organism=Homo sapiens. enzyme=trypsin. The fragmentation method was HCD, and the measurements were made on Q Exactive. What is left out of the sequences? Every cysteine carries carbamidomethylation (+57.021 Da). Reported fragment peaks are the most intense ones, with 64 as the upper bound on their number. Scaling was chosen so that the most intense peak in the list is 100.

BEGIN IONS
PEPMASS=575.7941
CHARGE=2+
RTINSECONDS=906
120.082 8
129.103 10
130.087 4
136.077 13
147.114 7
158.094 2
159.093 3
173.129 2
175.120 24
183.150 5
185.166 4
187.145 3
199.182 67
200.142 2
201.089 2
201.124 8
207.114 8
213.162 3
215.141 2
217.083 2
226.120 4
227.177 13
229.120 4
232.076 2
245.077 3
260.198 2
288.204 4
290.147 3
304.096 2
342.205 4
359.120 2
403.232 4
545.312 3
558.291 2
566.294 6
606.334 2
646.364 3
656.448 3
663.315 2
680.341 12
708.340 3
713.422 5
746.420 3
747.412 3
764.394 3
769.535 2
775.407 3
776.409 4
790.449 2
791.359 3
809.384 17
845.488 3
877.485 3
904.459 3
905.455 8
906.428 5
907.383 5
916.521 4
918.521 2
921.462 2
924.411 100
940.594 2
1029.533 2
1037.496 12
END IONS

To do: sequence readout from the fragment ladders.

A precursor at m/z 575.7941 with charge 2+ means a neutral mass of 1149.574 Da.

Beginning at water plus a proton (19.018), read the y ions from the C-terminus:
y1 175.120: +156.102 = R
y2 290.147: +115.027 = D
y3 403.232: +113.085 = L/I
y4 566.294: +163.062 = Y
y5 680.341: +114.047 = N
y6 809.384: +129.043 = E
y7 924.411: +115.027 = D
y8 1037.496: +113.085 = L/I
Remaining mass between the last y ion and MH+: 113.08 = L/I

b fragments, read from the N-terminus, starting with one proton (1.007):
b2 227.177: +226.170 = a gap consistent with L/I + L/I
b3 342.205: +115.028 = D

So the match is LIDENYLDR, and its mass works out to 1149.567 Da. These steps cannot tell L from I.

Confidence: very strong, 99%
Peak identities: 136.077 imm Y, 158.094 y1-NH3, 175.120 y1, 199.182 a2, 201.124 int ID-CO, 217.083 int DE-CO, 227.177 b2, 229.120 int ID, 245.077 int DE, 290.147 y2, 342.205 b3, 359.120 int DEN, 403.232 y3, 566.294 y4, 663.315 y5-NH3, 680.341 y5, 809.384 y6, 907.383 y7-NH3, 924.411 y7, 1037.496 y8